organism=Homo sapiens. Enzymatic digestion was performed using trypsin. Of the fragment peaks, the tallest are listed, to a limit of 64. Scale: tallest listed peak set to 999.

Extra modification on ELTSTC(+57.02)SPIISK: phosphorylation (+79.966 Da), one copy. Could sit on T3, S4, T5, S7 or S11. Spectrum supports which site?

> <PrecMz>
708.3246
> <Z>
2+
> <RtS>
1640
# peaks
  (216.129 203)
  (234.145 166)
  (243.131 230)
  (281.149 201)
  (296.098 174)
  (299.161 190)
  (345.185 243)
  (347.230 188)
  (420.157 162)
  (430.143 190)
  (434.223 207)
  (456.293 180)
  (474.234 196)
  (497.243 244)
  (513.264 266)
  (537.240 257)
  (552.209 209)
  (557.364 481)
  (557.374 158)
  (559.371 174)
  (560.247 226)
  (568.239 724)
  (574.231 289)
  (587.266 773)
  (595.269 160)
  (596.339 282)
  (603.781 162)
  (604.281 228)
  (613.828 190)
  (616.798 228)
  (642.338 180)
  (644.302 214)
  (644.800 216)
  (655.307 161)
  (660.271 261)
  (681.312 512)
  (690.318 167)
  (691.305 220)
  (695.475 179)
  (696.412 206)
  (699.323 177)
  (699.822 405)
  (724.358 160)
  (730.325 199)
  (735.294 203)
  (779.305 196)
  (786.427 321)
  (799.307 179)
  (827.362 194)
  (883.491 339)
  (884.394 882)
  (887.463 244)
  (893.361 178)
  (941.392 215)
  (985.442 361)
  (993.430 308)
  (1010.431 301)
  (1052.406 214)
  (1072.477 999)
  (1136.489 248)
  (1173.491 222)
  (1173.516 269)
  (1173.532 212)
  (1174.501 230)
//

On the basis of y6+ at 724.358 and y7+ at 884.394, the site that fits is S7, not T5. The evidence from y6+ at 724.358, y7+ at 884.394 and y8+ at 985.442 fits S7 and not S4. y7+ at 884.394, y8+ at 985.442 and y9+ at 1072.477 will fit S7 but will not fit T3. Site: S7. Peptide: ELTSTC(+57.02)S(+79.97)PIISK.

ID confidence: confident
Fragment assignments:
234.145  y2+
347.230  y3+
557.364  y5+
724.358  y6+
884.394  y7+
985.442  y8+
1072.477  y9+
1173.516  y10+
587.266  y10++
243.131  b2+
786.427  y7-H3PO4+
887.463  y8-H3PO4+
699.323  precursor-H2O++
699.822  precursor-NH3++